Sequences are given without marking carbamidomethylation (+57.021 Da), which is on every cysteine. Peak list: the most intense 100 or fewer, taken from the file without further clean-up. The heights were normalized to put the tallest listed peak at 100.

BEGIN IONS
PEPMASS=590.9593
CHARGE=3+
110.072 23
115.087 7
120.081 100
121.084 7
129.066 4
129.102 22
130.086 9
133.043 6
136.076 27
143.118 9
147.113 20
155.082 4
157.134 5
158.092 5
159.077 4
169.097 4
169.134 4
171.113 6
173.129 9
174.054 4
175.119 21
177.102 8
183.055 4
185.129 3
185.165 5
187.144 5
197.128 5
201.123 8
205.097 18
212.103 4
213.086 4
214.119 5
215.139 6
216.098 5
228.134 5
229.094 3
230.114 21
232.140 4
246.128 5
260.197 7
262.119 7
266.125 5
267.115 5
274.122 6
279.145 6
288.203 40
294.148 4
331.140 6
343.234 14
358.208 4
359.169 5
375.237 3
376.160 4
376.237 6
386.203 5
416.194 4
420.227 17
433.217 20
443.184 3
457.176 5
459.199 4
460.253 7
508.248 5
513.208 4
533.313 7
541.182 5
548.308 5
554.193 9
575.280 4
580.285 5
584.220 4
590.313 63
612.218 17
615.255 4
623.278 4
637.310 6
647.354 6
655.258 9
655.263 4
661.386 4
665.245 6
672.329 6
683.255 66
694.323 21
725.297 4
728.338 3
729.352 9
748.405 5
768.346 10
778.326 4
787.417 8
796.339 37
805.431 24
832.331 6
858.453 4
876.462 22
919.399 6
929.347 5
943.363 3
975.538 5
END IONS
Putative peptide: AGHCDAAIVAGTNLCLK
Posterior probability: 0.99
Not ruled out: n/a
Monoisotopic mass: 1769.8553 Da
Mass error: +0.4 ppm
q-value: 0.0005
Measured neutral mass: 1769.856 Da
Peaks accounted for: 110.072 (H immonium) | 129.066 (b2) | 129.102 (y1-H2O) | 130.086 (y1-NH3) | 133.043 (C(cam) immonium) | 147.113 (y1) | 212.103 (int(AGT-H2O)) | 228.134 (int(VAG)) | 230.114 (int(AGT)) | 260.197 (y2) | 266.125 (b3) | 386.203 (int(GTNL)) | 420.227 (y3) | 533.313 (y4) | 541.182 (b5) | 584.220 (a6) | 612.218 (b6) | 647.354 (y5) | 655.263 (a7) | 665.245 (b7-H2O) | 683.255 (b7) | 748.405 (y6) | 768.346 (a8) | 778.326 (b8-H2O) | 787.417 (y7-H2O) | 796.339 (b8) | 805.431 (y7) | 858.453 (y8-H2O) | 876.462 (y8) | 975.538 (y9)

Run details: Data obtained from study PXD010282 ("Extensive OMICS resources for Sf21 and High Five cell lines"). Species listed for the study: Spodoptera frugiperda and Trichoplusia ni. Sample conditions: strain: Sf21; material: cells; extract: tryptic peptides, high pH reversed-phase prefractionated; method: MaxQuant Andromeda peak list, HCD FTMS. The sample was digested using trypsin. The software merged each recognised isotope cluster into one peak at charge 1.